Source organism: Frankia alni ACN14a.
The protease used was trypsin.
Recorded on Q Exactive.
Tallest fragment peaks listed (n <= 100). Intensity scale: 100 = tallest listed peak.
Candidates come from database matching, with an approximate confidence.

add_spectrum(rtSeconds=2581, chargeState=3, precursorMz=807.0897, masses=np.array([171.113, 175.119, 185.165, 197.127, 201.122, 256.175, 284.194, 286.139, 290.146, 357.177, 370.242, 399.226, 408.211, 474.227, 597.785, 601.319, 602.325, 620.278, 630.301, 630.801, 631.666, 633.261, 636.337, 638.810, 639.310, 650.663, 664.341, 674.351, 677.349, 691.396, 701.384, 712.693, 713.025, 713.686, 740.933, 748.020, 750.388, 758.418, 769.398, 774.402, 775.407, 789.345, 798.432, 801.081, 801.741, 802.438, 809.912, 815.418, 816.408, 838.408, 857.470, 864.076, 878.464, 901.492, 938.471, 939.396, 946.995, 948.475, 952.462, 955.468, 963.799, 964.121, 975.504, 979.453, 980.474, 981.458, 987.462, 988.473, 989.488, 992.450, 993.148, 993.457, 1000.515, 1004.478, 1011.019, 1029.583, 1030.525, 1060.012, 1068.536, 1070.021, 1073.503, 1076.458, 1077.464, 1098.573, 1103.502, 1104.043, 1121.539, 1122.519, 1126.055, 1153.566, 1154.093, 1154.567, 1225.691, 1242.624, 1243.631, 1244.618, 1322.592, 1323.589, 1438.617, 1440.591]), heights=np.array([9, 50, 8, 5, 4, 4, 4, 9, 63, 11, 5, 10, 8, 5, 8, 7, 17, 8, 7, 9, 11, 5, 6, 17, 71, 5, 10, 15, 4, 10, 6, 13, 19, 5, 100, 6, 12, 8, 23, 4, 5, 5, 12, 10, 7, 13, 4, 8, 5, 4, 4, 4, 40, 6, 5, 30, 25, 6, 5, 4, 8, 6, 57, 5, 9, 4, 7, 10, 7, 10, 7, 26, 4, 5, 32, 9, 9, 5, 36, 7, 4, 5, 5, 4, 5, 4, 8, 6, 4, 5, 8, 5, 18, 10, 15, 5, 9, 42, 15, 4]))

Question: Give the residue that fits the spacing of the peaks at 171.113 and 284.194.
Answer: Measured gap 113.081 versus residue mass 113.084: a match to leucine or isoleucine (L/I).

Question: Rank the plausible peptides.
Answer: LGLDAGHC[+57.0215]DVRPVGAVTVGLAGER
Reliability: 99%
Competing matches: -

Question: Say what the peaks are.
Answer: b2 at 171.113, y1 at 175.119, internal-PV at 197.127, internal-VT at 201.122, internal-VR at 256.175, b3 at 284.194, internal-GLD at 286.139, internal-GLDA at 357.177, b4 at 399.226, b11++ at 597.785, y6 at 602.325, b7 at 664.341, y14++ at 691.396, y7 at 701.384, y21+++ at 712.693, y21+++ iso1 at 713.025, y15++ at 740.933, y22+++ at 750.388, y23+++ at 769.398, precursor-H2O+++ at 801.081, y8 at 802.438, y17++ at 878.464, y18-NH3++ at 938.471, b9 at 939.396, y18++ at 946.995, y19++ at 975.504, y20++ at 1011.019, y11 at 1029.583, y21-NH3++ at 1060.012, y21++ at 1068.536, y13 at 1225.691